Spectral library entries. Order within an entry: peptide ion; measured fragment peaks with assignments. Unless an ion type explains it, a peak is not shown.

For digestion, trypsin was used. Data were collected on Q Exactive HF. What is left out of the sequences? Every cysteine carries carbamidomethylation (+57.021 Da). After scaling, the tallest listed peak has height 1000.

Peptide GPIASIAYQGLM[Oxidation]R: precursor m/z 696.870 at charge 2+
- 155.08/784 (b2)
- 175.12/236 (y1)
- 240.17/255 (a3)
- 268.16/492 (b3)
- 311.21/170 (a4)
- 339.20/165 (b4)
- 492.26/72 (y4)
- 719.38/233 (y6-CH4SO)
- 783.38/588 (y6)
- 790.42/559 (y7-CH4SO)
- 854.41/1000 (y7)
- 903.50/66 (y8-CH4SO)
- 967.50/257 (y8)
- 990.53/439 (y9-CH4SO)
- 1054.53/717 (y9)
- 1061.57/413 (y10-CH4SO)
- 1125.57/588 (y10)
Confidence: almost certain

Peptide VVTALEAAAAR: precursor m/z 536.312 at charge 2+
- 171.15/624 (a2)
- 173.09/31 (TA internal)
- 175.12/382 (y1)
- 199.14/280 (b2)
- 388.23/72 (y4)
- 459.27/286 (y5)
- 588.31/432 (y6)
- 701.39/354 (y7)
- 772.43/414 (y8)
- 873.47/1000 (y9)
Confidence: almost certain

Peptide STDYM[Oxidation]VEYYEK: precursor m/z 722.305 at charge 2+
- 147.11/621 (y1)
- 161.09/314 (a2)
- 171.08/550 (b2-H2O)
- 189.09/512 (b2)
- 286.10/782 (b3-H2O)
- 304.11/576 (b3)
- 439.22/504 (y3)
- 602.28/752 (y4)
- 731.32/653 (y5)
- 830.39/1000 (y6)
- 913.42/141 (y7-CH4SO)
- 977.42/585 (y7)
- 1140.48/158 (y8)
- 1255.51/302 (y9)
Confidence: almost certain

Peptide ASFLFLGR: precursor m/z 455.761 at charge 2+
- 159.08/56 (b2)
- 175.12/186 (y1)
- 207.11/88 (SF-CO internal)
- 232.14/96 (y2)
- 233.16/291 (FL-CO internal)
- 235.11/44 (SF internal)
- 261.16/132 (FL internal)
- 288.13/232 (b3-H2O)
- 306.14/54 (b3)
- 345.22/218 (y3)
- 492.29/1000 (y4)
- 605.37/591 (y5)
- 752.44/265 (y6)
- 839.47/69 (y7)
Confidence: almost certain

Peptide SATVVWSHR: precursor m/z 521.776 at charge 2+
- 159.08/136 (b2)
- 173.13/198 (TV-CO internal)
- 175.12/385 (y1)
- 201.12/130 (TV internal)
- 242.11/314 (b3-H2O)
- 260.12/230 (b3)
- 341.18/225 (b4-H2O)
- 399.21/155 (y3)
- 585.29/719 (y4)
- 684.36/1000 (y5)
- 783.42/263 (y6)
- 884.47/161 (y7)
Confidence: almost certain

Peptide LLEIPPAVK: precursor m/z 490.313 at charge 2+
- 147.11/26 (y1)
- 199.18/713 (a2)
- 215.14/88 (LE-CO internal)
- 227.17/335 (b2)
- 243.13/107 (LE internal)
- 266.15/15 (PPA internal)
- 356.22/155 (b3)
- 365.21/92 (PPAV internal)
- 414.27/59 (y4)
- 511.32/1000 (y5)
- 624.40/163 (y6)
- 735.44/73 (y7-H2O)
- 753.45/373 (y7)
- 866.53/43 (y8)
Confidence: almost certain